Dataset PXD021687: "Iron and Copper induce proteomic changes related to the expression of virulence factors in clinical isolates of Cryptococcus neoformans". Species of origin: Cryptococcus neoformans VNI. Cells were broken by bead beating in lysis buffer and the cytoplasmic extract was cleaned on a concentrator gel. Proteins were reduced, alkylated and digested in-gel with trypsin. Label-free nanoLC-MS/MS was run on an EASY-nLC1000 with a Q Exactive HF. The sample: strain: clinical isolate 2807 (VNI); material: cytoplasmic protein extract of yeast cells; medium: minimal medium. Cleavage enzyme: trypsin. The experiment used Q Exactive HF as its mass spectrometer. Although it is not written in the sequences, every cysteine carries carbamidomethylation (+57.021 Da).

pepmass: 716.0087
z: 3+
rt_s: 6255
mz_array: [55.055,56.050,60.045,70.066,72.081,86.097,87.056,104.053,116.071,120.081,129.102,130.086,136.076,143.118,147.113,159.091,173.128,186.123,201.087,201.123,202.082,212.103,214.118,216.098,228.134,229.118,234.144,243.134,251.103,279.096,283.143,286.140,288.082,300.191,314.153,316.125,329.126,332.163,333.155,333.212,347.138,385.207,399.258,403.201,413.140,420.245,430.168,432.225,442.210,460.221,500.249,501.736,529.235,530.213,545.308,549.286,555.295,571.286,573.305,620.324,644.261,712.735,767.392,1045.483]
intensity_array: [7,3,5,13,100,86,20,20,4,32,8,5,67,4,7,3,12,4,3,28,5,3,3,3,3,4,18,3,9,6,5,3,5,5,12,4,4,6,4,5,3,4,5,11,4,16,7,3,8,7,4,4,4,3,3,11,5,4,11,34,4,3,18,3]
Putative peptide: ISMAGLNSNNVDYFAESVSK, very high
Monoisotopic mass: 2145.0048 Da
Intensity explained: 85%
Backbone bonds with an ion: 13 of 19
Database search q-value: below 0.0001
Protein match: Aspartate aminotransferase (CNAG_06088, J9W2G0)
Neutral mass: 2145.004 Da
Peak assignments:
ion	m/z
S immonium	60.045
V immonium	72.081
L/I immonium	86.097
N immonium	87.056
M immonium	104.053
F immonium	120.081
y1-H2O	129.102
y1-NH3	130.086
Y immonium	136.076
y1	147.113
a2	173.128
internal NV-CO	186.123
internal AE	201.087
b2	201.123
internal NS	202.082
internal NV	214.118
internal LN	228.134
y2	234.144
internal DY-CO	251.103
internal DY	279.096
b3-H2O	314.153
internal NSN	316.125
b3	332.163
y3	333.212
internal SMAG	347.138
b4	403.201
y4	420.245
internal NSNN	430.168
a5	432.225
b5-H2O	442.210
b5	460.221
a6	545.308
y5	549.286
b6-H2O	555.295
b6	573.305
y6	620.324
y7	767.392
y9	1045.483